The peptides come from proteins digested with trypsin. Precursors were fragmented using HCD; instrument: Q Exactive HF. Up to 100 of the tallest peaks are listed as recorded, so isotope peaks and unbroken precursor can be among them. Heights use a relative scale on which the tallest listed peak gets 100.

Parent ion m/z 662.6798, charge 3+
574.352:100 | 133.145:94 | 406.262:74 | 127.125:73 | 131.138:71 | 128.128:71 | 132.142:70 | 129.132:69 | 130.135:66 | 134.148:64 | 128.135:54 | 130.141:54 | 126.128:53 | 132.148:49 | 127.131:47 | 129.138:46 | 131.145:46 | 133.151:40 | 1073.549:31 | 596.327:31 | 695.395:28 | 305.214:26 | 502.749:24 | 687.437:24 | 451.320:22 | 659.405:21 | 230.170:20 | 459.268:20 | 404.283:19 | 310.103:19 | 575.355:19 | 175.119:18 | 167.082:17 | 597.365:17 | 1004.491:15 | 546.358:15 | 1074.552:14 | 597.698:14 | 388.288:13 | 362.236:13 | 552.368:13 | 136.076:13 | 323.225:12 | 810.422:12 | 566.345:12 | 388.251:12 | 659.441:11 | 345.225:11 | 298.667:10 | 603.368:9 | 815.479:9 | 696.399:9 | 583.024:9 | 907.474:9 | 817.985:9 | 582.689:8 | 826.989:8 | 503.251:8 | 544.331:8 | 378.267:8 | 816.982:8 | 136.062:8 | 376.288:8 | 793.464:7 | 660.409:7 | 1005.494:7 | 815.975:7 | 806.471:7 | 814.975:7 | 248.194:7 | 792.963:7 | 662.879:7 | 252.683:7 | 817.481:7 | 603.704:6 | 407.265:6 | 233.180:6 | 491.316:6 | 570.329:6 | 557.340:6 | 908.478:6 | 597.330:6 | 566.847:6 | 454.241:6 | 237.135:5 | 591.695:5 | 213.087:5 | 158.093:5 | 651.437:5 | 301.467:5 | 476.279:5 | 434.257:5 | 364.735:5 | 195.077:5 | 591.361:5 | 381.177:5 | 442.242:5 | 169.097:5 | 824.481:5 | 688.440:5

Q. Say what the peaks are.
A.
175.119 y1
345.225 y3
459.268 y4
596.327 y5
298.667 y5^2
695.395 y6
810.422 y7
907.474 y8
454.241 y8^2
406.262 b1
574.352 b3
687.437 b4
158.093 y1-NH3
442.242 y4-NH3
1073.549 y10-H3PO4
378.267 a1
546.358 a3
659.441 a4
169.097 int PA
213.087 int PD
237.135 int VH
305.214 tag ion
126.128 reporter
127.125 reporter
127.131 reporter
128.128 reporter
128.135 reporter
129.132 reporter
129.138 reporter
130.135 reporter
130.141 reporter
131.138 reporter
131.145 reporter
132.142 reporter
132.148 reporter
133.145 reporter
133.151 reporter
134.148 reporter
407.265 b1 M+1
575.355 b3 M+1
597.330 y5 M+1
688.440 b4 M+1
696.399 y6 M+1
908.478 y8 M+1
1074.552 y10-H3PO4 M+1

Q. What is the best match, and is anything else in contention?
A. (+304.21)-TPALQPS(+79.97)PDVHNGLR (0.99)

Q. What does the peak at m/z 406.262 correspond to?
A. At m/z 406.262: b1, corresponding to the first residue (T), charge 1+.

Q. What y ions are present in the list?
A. y1, y3, y4, y5, y6, y7 and y8.

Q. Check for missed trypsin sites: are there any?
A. It has none.

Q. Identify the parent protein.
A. Zinc finger CCCH domain-containing protein 11A (Zc3h11a, Q6NZF1), residues 179 to 193.